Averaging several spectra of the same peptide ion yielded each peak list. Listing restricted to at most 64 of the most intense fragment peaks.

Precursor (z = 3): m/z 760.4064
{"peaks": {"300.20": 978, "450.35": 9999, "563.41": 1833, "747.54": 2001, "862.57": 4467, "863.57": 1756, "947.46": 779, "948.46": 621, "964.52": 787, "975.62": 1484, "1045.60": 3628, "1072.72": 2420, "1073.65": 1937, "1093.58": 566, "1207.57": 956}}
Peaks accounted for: 450.35 = y4; 563.41 = y5 +I; 747.54 = y7 +AL; 862.57 = y8 +D; 975.62 = y9 +L; 1072.72 = y10 +P; 964.52 = b8; 1093.58 = b9 +E; 1207.57 = b10 +N; 947.46 = b8-NH3; 863.57 = y8+i; 1073.65 = y10+i
Suggested sequence: INTQC(+57.02)TFVENPLDALIPSL(+6.02)K, probability 0.90
Formula: C95[13C]6H165N25O32S
Matched intensity: 85%
Bonds covered: 8 of 19
From protein: Histidine-binding periplasmic protein (hisJ, P0AEU0)

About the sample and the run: Taxonomy: Escherichia coli. Method used for fragmentation: HCD. The fragment scans are low resolution (about ±0.5 m/z).